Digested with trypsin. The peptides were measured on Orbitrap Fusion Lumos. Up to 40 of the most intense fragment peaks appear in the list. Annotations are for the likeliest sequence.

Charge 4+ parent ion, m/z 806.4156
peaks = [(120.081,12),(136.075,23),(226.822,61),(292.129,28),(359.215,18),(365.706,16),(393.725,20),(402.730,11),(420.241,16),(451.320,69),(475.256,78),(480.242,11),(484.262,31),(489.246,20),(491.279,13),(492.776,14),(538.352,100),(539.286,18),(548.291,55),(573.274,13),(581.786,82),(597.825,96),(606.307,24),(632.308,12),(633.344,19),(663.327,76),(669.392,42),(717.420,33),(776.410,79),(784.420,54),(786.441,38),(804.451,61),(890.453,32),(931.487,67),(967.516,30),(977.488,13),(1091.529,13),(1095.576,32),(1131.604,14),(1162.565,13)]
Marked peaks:
538.352 y2
776.410 b5
663.327 b4
451.320 y1
931.487 y5
784.420 y4
669.392 y3
890.453 b6
606.307 b3
420.241 b1
1131.604 y7
1091.529 b8
491.279 b2
977.488 b7
1162.565 b9
120.081 immonium F
Likeliest peptide: [TMTpro]-DAN[Deamidated]GINSNATSASLQLTQSIFDMSK[TMTpro] 99%
Molecular formula: C124[13C]14H226N32[15N]4O49S; Precursor error: -1.2 ppm; Matched intensity: 44%; Backbone bonds with an ion: 15 of 24; Measured neutral mass: 3221.633 Da; Residues the ladder does not order: T10-Q18, S19-I20